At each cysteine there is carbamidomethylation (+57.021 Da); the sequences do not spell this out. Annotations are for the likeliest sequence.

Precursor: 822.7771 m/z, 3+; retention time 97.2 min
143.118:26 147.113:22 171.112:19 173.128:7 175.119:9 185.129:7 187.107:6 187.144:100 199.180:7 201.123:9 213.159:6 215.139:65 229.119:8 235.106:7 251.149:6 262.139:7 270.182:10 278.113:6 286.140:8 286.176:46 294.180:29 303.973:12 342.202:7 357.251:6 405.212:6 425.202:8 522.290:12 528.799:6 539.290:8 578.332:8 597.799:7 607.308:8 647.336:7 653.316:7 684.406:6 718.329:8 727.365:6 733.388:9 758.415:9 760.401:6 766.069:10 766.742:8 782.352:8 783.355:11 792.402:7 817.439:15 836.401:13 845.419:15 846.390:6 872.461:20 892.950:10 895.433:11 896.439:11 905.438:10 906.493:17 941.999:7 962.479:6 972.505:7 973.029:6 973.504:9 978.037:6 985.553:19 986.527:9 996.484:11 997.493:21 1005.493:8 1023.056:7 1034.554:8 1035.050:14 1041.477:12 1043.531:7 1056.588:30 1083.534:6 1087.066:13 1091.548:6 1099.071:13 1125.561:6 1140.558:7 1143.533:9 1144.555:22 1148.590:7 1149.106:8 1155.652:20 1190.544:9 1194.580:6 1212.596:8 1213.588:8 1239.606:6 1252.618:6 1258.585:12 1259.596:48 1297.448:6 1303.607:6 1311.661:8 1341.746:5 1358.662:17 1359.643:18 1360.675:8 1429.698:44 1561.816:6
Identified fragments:
| m/z | ion |
|---|---|
| 147.113 | y(1) |
| 294.180 | y(2) |
| 522.290 | y(4) |
| 758.415 | y(6) |
| 872.461 | y(7) |
| 985.553 | y(8) |
| 1056.588 | y(9) |
| 528.799 | y(9)(2+) |
| 1155.652 | y(10) |
| 578.332 | y(10)(2+) |
| 1341.746 | y(12) |
| 1561.816 | y(14) |
| 906.493 | y(16)(2+) |
| 941.999 | y(17)(2+) |
| 1034.554 | y(19)(2+) |
| 1099.071 | y(20)(2+) |
| 1148.590 | y(21)(2+) |
| 766.069 | y(21)(3+) |
| 171.112 | b(2) |
| 270.182 | b(3) |
| 792.402 | b(8) |
| 1125.561 | b(11) |
| 1212.596 | b(12) |
| 1311.661 | b(13) |
| 973.029 | b(19)(2+) |
| 1087.066 | b(21)(2+) |
| 405.212 | y(3)-H2O |
| 1194.580 | b(12)-H2O |
| 597.799 | b(12)-H2O(2+) |
| 647.336 | b(13)-H2O(2+) |
| 143.118 | a(2) |
| 342.202 | int. LVE |
| 1035.050 | y(19)(2+) M+1 |
Possible sequences:
* GLVENAAHLGYSVVAINHVVEFK - 99%
PTMs: none
Monoisotopic mass: 2465.3067 Da
Mass error: +1.1 ppm
Backbone bonds with an ion: 17 of 22
Protein's organism: Bos taurus
Precursor neutral mass: 2465.309 Da
Order not shown by the fragments: G1-L2, N5-A6, G10-Y11, H18-V19, V20-E21
Another precursor seems to contribute: TIAVDFTLEDIYDK (2+, m/z 821.92): b(2) 215.139, y(2) 262.139, b(3) 286.176, y(3) 425.202, y(5) 653.316, y(6) 782.352, y(7) 895.433, y(8) 996.484, y(10) 1258.585

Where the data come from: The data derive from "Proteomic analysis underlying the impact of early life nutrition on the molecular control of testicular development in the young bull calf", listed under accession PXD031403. The sample comes from Bos taurus. The digest was prepared with trypsin. MS2 spectra: HCD, acquired on Q Exactive.